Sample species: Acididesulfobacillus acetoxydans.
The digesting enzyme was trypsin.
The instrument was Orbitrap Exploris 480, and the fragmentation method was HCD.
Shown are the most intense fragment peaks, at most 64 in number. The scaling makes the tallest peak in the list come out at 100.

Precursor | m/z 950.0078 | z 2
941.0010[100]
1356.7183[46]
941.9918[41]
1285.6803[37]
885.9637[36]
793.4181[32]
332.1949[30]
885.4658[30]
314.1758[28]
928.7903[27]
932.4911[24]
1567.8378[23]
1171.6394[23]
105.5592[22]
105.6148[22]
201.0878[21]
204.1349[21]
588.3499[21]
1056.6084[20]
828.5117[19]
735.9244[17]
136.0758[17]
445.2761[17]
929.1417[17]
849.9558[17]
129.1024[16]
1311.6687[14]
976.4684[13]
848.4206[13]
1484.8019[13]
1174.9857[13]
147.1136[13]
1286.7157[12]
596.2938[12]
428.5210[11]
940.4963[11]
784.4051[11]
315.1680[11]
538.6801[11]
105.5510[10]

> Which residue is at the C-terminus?
It is lysine (K).

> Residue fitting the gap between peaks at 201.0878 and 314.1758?
They sit 113.0880 apart, and that matches leucine or isoleucine (L/I) (residue mass 113.0841).

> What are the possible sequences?
EALTQANDEVNRILQGK 99%

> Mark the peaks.
147.1136 = y1 | 204.1349 = y2 | 332.1949 = y3 | 445.2761 = y4 | 828.5117 = y7 | 1056.6084 = y9 | 1171.6394 = y10 | 1285.6803 = y11 | 1356.7183 = y12 | 1484.8019 = y13 | 793.4181 = y14++ | 849.9558 = y15++ | 885.4658 = y16++ | 201.0878 = b2 | 314.1758 = b3 | 1567.8378 = b14 | 784.4051 = b14++ | 848.4206 = b15++ | 129.1024 = y1-H2O | 315.1680 = y3-NH3 | 596.2938 = b6-H2O | 941.0010 = prec-H2O++ | 885.9637 = y16++ isotope

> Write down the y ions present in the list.
y1, y2, y3, y4, y7, y9, y10, y11, y12, y13, y14, y15 and y16.

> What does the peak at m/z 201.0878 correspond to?
The peak at m/z 201.0878 comes from b2, that is, the first 2 residues (EA), charge 1+.